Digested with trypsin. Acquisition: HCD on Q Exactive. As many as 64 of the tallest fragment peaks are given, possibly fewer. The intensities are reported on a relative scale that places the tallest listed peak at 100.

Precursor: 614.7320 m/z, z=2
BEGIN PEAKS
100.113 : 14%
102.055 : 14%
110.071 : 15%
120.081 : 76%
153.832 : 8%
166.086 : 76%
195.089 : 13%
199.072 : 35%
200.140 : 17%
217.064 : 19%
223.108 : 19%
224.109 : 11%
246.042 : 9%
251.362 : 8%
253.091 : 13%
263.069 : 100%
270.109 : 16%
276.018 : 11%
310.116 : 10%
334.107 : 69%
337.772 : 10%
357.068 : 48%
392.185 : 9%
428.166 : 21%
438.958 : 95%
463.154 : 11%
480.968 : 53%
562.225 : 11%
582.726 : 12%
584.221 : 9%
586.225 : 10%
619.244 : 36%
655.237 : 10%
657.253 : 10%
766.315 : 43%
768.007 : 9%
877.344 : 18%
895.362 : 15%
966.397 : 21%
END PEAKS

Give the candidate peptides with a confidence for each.
M[Oxidation]DAEFGHDSGF (99%)

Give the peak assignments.
immonium E = 102.055, immonium H = 110.071, immonium F = 120.081, y1 = 166.086, internal-GH = 195.089, b2-CH4SO = 199.072, y2 = 223.108, internal-HD = 253.091, b2 = 263.069, b3-CH4SO = 270.109, internal-GHD = 310.116, b3 = 334.107, b4 = 463.154, y5 = 562.225, y6 = 619.244, y7 = 766.315, y8-H2O = 877.344, y8 = 895.362, y9 = 966.397